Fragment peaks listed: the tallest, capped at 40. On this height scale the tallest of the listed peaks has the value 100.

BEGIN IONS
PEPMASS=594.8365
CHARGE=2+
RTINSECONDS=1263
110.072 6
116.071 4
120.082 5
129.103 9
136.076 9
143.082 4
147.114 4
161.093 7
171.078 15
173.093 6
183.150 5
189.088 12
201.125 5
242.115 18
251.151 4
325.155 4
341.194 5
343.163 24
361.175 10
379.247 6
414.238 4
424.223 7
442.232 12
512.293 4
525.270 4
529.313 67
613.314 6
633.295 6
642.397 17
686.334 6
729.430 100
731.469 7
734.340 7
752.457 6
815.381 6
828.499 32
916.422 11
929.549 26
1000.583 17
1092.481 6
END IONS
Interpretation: STATVSLPLSGR, probability 99%
Modifications: none | Chemical formula: C50H89N15O18 | Intensity explained: 72% | Bond coverage: 6 of 11 | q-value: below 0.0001 | Protein: 5TM C-terminal transporter carbon starvation CstA (DEACI_1102, A0A8S0W7A3) | Species: Acididesulfobacillus acetoxydans | Measured neutral mass: 1187.658 Da | Stretches of unproven order: S1-T2, P8-R12
Peak annotations: 529.31 (y5); 642.40 (y6 +L); 729.43 (y7 +S); 828.50 (y8 +V); 929.55 (y9 +T); 1000.58 (y10 +A); 189.09 (b2 +ST); 361.18 (b4 +AT); 171.08 (b2-H2O); 242.12 (b3-H2O); 343.16 (b4-H2O); 442.23 (b5-H2O); 161.09 (a2); 173.09 (TA internal); 201.13 (TV internal)
Probably mixed in: KHIPIYLTEDMVGHK, charge 3, m/z 594.32; its peaks: 147.11 (y1); 341.19 (y3); 379.25 (b3); 686.33 (y6); 815.38 (y7); 916.42 (y8)

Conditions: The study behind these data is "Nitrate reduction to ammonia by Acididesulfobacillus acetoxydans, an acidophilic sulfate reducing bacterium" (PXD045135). Taxon: Acididesulfobacillus acetoxydans. Conditions of this sample: strain: DSM 29876; material: cells; medium: anoxic basal medium with glycerol and yeast extract; time: mid-exponential phase; treatment: nitrate as electron acceptor (20 mM nitrate). Digested with trypsin. The measurements used Orbitrap Exploris 480 as the mass spectrometer and HCD for fragmentation.